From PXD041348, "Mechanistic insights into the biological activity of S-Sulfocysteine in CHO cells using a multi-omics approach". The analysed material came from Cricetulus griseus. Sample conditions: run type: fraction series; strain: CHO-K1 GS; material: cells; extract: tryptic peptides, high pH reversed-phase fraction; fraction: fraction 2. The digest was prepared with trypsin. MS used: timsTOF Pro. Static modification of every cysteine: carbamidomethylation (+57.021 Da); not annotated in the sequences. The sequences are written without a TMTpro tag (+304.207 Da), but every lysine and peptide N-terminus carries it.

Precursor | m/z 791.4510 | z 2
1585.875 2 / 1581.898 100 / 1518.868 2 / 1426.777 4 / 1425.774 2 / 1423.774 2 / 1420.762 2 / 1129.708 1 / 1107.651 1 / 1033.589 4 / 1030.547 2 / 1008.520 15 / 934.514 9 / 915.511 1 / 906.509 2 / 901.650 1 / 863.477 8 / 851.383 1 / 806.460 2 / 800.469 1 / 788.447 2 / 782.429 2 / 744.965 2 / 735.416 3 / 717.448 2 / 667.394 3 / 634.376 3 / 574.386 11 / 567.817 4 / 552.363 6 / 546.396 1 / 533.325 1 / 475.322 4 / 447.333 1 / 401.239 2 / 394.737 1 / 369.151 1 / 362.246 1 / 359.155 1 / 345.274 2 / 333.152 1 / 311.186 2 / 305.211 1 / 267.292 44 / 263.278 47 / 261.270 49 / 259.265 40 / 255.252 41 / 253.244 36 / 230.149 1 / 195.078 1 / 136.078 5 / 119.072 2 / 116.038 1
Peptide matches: {"GLVPEDDTK": "90%"}
Error: -2.0 ppm; Bonds covered: 5 of 8; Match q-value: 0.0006; Species: Cricetulus griseus; Neutral mass: 1580.887 Da
Peak annotations: 447.33 a2; 475.32 b2; 546.40 a3; 552.36 y2; 574.39 b3; 667.39 y3; 782.43 y4; 800.47 b5; 915.51 b6; 1008.52 y6; 1030.55 b7; 1581.90 precursor